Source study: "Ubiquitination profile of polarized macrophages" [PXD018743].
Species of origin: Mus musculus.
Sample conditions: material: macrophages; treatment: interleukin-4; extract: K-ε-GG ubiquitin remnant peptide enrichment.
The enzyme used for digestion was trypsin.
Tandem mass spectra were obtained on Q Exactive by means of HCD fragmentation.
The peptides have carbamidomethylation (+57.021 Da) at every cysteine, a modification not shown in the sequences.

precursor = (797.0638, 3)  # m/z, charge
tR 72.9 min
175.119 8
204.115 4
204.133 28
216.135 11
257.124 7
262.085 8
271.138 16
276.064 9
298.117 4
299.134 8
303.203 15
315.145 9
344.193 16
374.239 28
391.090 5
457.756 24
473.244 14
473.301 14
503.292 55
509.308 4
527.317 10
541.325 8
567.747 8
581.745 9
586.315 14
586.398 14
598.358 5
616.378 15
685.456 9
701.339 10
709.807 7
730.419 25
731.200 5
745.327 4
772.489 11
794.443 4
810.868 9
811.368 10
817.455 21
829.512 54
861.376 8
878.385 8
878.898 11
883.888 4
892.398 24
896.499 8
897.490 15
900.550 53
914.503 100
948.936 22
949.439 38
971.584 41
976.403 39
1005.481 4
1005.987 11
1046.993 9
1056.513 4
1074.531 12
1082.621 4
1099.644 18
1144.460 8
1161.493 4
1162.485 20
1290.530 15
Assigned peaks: 829.512: y9 | 900.550: y10 | 971.584: y11 | 976.403: b7 | 374.239: y4 | 204.133: y2 | 1162.485: b8 | 1099.644: y12 | 271.138: int(QAA) | 344.193: b2 | 1290.530: b9 | 303.203: y3 | 473.244: b3 | 473.301: y5 | 586.398: y6 | 586.315: b4 | 772.489: y8 | 701.339: b5 | 581.745: b8++ | 276.064: int(DC) | 315.145: int(WQ) | 685.456: y7 | 861.376: b6 | 1144.460: b8-H2O | 541.325: y12-H2O++ | 709.807: b10++ | 257.124: int(QQ) | 391.090: int(DCD) | 745.327: b11++ | 1082.621: y12-NH3
Best candidate: TK[GG]ELDCDWQQAAGSVLVAVGK
Posterior probability: 99%
Mods: a diglycine remnant of ubiquitin on K2
Calculated monoisotopic mass: 2388.1744 Da
From protein: Maestro heat-like repeat-containing protein family member 1 (Mroh1, E0CZ22)
Location: 99-119
Species: Mus musculus
Apparently also in the isolation window: SKNYEFM[Oxidation]WNPHLGYILTCPSNLGTGLR (4+, m/z 796.89): 175.119: y1 | 216.135: b2 | 503.292: y5 | 616.378: y6 | 730.419: y7 | 817.455: y8 | 914.503: y9 | 1074.531: y10